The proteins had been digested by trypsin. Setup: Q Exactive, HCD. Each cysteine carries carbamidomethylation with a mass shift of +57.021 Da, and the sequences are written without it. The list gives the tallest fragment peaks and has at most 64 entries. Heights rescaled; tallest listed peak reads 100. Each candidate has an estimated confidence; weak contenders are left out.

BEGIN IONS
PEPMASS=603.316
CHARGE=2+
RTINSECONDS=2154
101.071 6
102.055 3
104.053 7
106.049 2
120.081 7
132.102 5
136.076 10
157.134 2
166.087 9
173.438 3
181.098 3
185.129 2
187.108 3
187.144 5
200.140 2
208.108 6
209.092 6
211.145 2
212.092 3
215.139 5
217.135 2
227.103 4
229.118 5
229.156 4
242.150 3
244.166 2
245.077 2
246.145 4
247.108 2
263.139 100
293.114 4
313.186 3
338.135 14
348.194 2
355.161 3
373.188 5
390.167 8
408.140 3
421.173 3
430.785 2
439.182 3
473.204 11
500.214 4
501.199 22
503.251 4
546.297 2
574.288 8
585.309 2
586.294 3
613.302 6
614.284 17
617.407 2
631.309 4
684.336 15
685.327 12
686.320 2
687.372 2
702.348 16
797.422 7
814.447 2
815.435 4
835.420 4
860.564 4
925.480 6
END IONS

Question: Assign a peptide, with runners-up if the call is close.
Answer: QPEYLAIQPF
Certainty: 99%

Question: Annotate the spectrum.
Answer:
ion	m/z
y1	166.087
y2	263.139
b3	355.161
b5	631.309
b6	702.348
b7	815.435
y3-H2O	373.188
b2-H2O	208.108
b2-NH3	209.092
b3-NH3	338.135
b4-H2O	500.214
b4-NH3	501.199
b5-H2O	613.302
b5-NH3	614.284
b6-H2O	684.336
b6-NH3	685.327
b7-H2O	797.422
b8-H2O	925.480
a1	101.071
internal-LA-CO	157.134
internal-LA	185.129
internal-PE	227.103
internal-IQ	242.150
internal-EY	293.114
internal-AIQ	313.186
internal-YLA	348.194
internal-PEY	390.167
internal-PEYL	503.251
internal-PEYLA	574.288
internal-PEYLAI	687.372
E immonium	102.055
F immonium	120.081
Y immonium	136.076

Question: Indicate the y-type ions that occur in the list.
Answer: y1 and y2.

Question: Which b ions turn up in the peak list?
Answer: b3, b5, b6 and b7.

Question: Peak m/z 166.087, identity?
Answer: You are looking at y1 at m/z 166.087, which corresponds to the last residue (F), charge 1+.

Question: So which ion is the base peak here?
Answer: m/z 263.139, ion y2, the last 2 residues (PF), charge 1+.